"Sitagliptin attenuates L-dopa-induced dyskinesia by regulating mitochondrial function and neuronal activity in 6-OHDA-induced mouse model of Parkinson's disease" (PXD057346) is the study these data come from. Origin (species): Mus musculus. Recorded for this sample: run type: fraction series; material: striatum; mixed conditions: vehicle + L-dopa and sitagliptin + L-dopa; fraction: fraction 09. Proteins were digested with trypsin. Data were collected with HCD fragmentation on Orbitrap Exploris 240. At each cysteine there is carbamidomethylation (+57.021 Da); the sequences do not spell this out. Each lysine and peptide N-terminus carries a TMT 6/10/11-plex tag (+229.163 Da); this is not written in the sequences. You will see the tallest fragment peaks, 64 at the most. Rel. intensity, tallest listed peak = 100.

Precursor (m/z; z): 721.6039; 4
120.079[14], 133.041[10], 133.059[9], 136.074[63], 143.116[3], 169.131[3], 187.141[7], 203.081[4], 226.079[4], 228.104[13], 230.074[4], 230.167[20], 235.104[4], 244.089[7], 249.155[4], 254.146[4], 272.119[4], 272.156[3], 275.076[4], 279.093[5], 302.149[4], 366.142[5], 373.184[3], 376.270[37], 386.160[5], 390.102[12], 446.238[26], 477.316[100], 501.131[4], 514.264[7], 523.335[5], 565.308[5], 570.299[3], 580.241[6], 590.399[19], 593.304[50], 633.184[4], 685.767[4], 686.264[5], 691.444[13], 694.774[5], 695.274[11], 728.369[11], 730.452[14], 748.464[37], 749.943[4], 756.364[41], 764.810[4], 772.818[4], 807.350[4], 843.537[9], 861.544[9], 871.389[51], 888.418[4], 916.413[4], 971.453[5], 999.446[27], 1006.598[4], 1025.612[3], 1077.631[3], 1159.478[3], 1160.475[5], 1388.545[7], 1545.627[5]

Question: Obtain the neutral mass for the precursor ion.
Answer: By the relation M = (m/z − 1.00728) × 4, M is 2882.386 Da.

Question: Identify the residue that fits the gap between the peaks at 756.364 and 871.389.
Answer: Observed 115.025, residue mass 115.027, matched to aspartate (D).

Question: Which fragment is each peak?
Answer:
imm(F)	120.079
imm(C(cam))	133.041
imm(Y)	136.074
internal-MA	203.081
internal-ND	230.074
whole tag	230.167
internal-AY	235.104
internal-DQ	244.089
internal-LGT-H2O	254.146
internal-DVG	272.119
internal-LGT	272.156
internal-CN	275.076
internal-YD	279.093
internal-GLM	302.149
internal-MAY	366.142
internal-GLMA	373.184
y1	376.270
internal-NDVG	386.160
internal-CND	390.102
b2	446.238
y2	477.316
a3	565.308
y3	590.399
b3	593.304
y4	691.444
a4	728.369
y5-H2O	730.452
y5	748.464
b4	756.364
y6-H2O	843.537
y6	861.544
b5	871.389
a6	971.453
b6	999.446
y7-H2O	1006.598
y8-H2O	1077.631
b7	1159.478
b9	1388.545

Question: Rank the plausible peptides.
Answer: TDFYDQCNDVGLMAYLGTITK
Certainty: secure

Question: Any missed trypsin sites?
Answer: None were missed.

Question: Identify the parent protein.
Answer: COP9 signalosome complex subunit 6 (Cops6, O88545), residues 274 to 294.